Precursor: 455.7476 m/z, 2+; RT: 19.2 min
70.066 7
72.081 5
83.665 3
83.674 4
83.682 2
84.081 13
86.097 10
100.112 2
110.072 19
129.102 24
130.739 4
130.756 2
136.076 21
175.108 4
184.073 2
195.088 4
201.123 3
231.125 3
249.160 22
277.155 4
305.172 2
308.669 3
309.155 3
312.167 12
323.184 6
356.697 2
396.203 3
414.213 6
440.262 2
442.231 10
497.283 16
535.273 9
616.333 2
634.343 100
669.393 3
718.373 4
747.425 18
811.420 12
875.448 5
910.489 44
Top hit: YLHGKHGV
ID confidence: 99%
Modified residues: none
Molecular formula: C42H63N13O10
Precursor mass error: -1.6 ppm
Intensity explained: 75%
Backbone bonds with an ion: 6 of 7
From protein: Helicase MOV-10 (MOV10, Q9HCE1)
Taxon: Homo sapiens
Measured neutral mass: 909.481 Da
Assigned peaks: 72.081 immonium V | 84.081 immonium K-NH3 | 86.097 immonium L/I | 110.072 immonium H | 136.076 immonium Y | 175.108 y2 | 195.088 internal HG | 249.160 a2 | 277.155 b2 | 312.167 y3 | 323.184 internal HGK | 396.203 b3-H2O | 414.213 b3 | 440.262 y4 | 497.283 y5 | 634.343 y6 | 718.373 b6-H2O | 747.425 y7 | 910.489 precursor

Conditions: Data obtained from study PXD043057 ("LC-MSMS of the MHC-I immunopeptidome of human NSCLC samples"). Sampled organism(s): Homo sapiens. Experimental condition: material: lung tumor tissue; clinical group: non-small cell lung carcinoma; extract: MHC class I immunoprecipitation (W6/32), eluted peptides. The workflow contained no protease digestion step. Spectra were acquired on orbitrap.